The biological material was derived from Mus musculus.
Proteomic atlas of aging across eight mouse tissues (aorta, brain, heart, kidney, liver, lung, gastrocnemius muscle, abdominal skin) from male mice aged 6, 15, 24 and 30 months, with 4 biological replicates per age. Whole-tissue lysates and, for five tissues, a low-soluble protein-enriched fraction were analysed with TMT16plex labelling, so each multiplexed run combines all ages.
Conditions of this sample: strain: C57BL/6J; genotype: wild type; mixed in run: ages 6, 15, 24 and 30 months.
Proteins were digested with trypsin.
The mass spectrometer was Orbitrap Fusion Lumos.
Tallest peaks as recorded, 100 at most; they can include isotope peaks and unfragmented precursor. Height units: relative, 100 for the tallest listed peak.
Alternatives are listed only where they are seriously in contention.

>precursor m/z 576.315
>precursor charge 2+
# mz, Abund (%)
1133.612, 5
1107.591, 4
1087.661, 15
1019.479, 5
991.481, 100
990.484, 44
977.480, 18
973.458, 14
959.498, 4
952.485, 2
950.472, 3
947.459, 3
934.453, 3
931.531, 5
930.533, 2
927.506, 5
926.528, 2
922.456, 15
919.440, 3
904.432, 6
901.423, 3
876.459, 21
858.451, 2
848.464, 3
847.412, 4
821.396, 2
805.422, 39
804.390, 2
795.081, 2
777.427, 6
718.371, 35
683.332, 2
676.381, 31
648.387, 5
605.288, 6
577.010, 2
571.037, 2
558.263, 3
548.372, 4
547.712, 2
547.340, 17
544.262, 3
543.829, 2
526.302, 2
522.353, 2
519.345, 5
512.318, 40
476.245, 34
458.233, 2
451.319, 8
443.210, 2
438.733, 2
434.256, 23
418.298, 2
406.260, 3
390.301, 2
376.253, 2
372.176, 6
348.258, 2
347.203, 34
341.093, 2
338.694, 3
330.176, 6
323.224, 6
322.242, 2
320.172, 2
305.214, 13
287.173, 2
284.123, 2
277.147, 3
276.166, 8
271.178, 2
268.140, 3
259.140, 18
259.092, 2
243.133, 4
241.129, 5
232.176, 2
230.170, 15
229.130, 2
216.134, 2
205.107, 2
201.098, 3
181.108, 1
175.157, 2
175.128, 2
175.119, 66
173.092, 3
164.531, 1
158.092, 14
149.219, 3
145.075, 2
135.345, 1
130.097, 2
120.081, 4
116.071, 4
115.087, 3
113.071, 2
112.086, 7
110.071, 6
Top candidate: [TMTpro]-ELEEATR
Estimated probability: 99%
Modifications: a TMTpro tag on the N-terminus
Formula: C42[13C]7H83N11[15N]2O18
Bond coverage: 6 of 6
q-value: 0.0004
Taxon: Mus musculus
Observed mass: 1150.615 Da
Stretches of unproven order: none
Annotated peaks: 112.086 imm(R-NH3), 158.092 y1-NH3, 173.092 int AT, 175.119 y1, 243.133 int LE, 259.092 int EE, 259.140 y2-NH3, 276.166 y2, 305.214 whole tag, 330.176 y3-NH3, 347.203 y3, 372.176 int LEE, 406.260 a1, 434.256 b1, 443.210 int LEEA, 458.233 y4-H2O, 476.245 y4, 519.345 a2, 547.340 b2, 605.288 y5, 648.387 a3, 676.381 b3, 718.371 y6, 777.427 a4, 805.422 b4, 848.464 a5, 858.451 b5-H2O, 876.459 b5, 959.498 b6-H2O